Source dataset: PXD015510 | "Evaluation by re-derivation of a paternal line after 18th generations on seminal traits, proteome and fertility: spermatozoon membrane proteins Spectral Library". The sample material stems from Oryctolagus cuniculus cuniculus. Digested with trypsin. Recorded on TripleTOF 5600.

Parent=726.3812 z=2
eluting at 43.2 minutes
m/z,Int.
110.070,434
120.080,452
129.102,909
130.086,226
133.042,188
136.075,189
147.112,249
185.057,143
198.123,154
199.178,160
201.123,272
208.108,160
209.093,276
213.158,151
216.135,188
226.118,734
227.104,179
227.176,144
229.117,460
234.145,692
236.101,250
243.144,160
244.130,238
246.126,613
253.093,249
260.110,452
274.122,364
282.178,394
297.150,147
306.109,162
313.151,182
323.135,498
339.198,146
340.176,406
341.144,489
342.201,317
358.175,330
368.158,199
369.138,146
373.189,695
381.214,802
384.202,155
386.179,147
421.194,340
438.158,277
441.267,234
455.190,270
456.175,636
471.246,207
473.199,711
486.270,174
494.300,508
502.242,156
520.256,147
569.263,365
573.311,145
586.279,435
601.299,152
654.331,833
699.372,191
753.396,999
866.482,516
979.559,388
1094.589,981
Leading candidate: DNKDLIVC[Carbamidomethyl]LFSK
Chance of being right: 99%
Alternative assignments: -
Mods: carbamidomethylation on C8 | Chemical formula: C64H106N16O20S | Precursor mass error: -0.8 ppm | Share of listed intensity explained: 69% | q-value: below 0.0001 | From protein: Unconventional myosin-Id (MYO1D, G1SVB5) | Precursor neutral mass: 1450.748 Da | Stretches of unproven order: D1-K3
Peak identities:
147.112  y(1)
234.145  y(2)
381.214  y(3)
494.300  y(4)
654.331  y(5)
753.396  y(6)
866.482  y(7)
979.559  y(8)
1094.589  y(9)
358.175  b(3)
473.199  b(4)
586.279  b(5)
699.372  b(6)
129.102  y(1)-H2O
130.086  y(1)-NH3
216.135  y(2)-H2O
341.144  b(3)-NH3
455.190  b(4)-H2O
456.175  b(4)-NH3
569.263  b(5)-NH3
601.299  b(10)-NH3(2+)
199.178  int. LI-CO
201.123  int. DL-CO
213.158  int. IV
227.176  int. LI
229.117  int. DL
243.144  int. NK
244.130  int. KD
246.126  int. C[Carbamidomethyl]L-CO
274.122  int. C[Carbamidomethyl]L
342.201  int. DLI
373.189  int. IVC[Carbamidomethyl]
421.194  int. C[Carbamidomethyl]LF
520.256  int. VC[Carbamidomethyl]LF
120.080  immonium F
133.042  immonium C(cam)